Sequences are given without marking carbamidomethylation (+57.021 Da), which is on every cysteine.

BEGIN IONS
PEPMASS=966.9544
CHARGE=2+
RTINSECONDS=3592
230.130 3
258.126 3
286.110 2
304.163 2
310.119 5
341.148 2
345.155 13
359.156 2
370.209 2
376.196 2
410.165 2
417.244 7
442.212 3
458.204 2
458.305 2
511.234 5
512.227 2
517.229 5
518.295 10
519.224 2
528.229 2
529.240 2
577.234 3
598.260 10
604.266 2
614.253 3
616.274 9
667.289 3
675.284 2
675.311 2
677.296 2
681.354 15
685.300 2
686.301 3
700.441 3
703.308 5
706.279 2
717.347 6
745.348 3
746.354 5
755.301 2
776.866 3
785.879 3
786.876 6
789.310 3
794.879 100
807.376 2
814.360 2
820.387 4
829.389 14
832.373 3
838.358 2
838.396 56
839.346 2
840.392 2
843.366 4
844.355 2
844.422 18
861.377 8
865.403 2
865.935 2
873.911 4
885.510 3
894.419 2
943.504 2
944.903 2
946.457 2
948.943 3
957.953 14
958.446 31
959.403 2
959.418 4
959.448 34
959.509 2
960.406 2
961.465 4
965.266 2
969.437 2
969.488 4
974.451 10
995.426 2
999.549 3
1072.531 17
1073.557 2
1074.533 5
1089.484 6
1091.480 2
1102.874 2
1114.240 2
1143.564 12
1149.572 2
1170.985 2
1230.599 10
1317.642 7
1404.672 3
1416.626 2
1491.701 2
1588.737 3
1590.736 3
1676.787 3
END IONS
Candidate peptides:
  WASPSSSSAIDYYTIER | 99%
PTMs: none; Molecular formula: C86H125N21O30; Calculated mass: 1931.8901 Da; Bonds covered: 15 of 16; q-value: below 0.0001
What each peak is:
y14++ 794.879
y15++ 838.396
y7 959.448
precursor-NH3++ 958.446
y6 844.422
y8 1072.531
y5 681.354
y15-H2O++ 829.389
precursor-H2O++ 957.953
b3 345.155
y9 1143.564
y10 1230.599
b6-H2O 598.260
b10 974.451
y4 518.295
b6 616.274
b9 861.377
y11 1317.642
y3 417.244
b11 1089.484
int(PSSSSA) 517.229
y13++ 746.354
b5-H2O 511.234
b7 703.308
y16++ 873.911
b9-H2O 843.366
y14 1588.737
b2 258.126
a2 230.130
y12 1404.672
y14-H2O++ 785.879
b4 442.212
a7 675.311
y16-NH3++ 865.403
y13 1491.701
y2 304.163
int(SPSS) 359.156
b5 529.240
b7-H2O 685.300

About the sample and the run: Organism: Adineta vaga. Peptides were produced with trypsin as the protease. The measurements were made on timsTOF Pro.